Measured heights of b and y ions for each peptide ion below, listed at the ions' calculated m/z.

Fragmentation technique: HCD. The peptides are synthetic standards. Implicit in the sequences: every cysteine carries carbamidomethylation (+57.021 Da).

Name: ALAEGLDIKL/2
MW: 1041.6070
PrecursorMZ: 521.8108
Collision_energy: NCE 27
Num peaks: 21
132.102 30 y1+
185.128 615 b2+
256.166 177 b3+
260.197 169 y2+
373.281 123 y3+
385.208 57 b4+
394.232 10 y7++
429.750 73 y8++
442.230 16 b5+
456.263 8 b9++
486.292 59 y9++
488.308 76 y4+
555.314 21 b6+
601.392 39 y5+
658.413 350 y6+
670.341 67 b7+
783.425 37 b8+
787.456 268 y7+
858.493 999 y8+
911.520 6 b9+
971.577 25 y9+

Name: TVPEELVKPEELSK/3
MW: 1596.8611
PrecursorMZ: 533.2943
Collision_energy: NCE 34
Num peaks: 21
147.113 124 y1+
201.123 353 b2+
234.145 223 y2+
347.229 98 y3+
351.687 150 y6++
415.735 33 y7++
476.271 86 y4+
521.811 49 y9++
556.261 48 b5+
586.332 209 y10++
605.314 53 y5+
650.853 276 y11++
699.380 999 y12++
702.367 772 y6+
830.462 428 y7+
896.509 15 b8+
929.530 244 y8+
1042.614 127 y9+
1171.657 152 y10+
1251.647 11 b11+
1300.699 62 y11+

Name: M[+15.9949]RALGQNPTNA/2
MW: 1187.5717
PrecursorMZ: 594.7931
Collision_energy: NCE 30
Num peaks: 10
204.098 203 y2+
375.181 78 b3+
394.198 189 b7++
402.198 307 y4+
488.265 155 b4+
493.248 71 b9++
550.269 52 b10++
673.345 231 b6+
787.388 999 b7+
985.488 186 b9+

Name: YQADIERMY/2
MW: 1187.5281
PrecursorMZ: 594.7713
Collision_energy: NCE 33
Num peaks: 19
182.081 30 y1+
292.129 377 b2+
313.122 22 y2+
356.178 4 y5++
363.166 49 b3+
413.692 6 y6++
438.714 8 b7++
469.223 113 y3+
478.193 20 b4+
504.234 164 b8++
513.240 8 y8++
591.277 2 b5+
598.265 164 y4+
711.349 340 y5+
826.376 267 y6+
876.421 14 b7+
897.413 999 y7+
1007.461 13 b8+
1025.472 78 y8+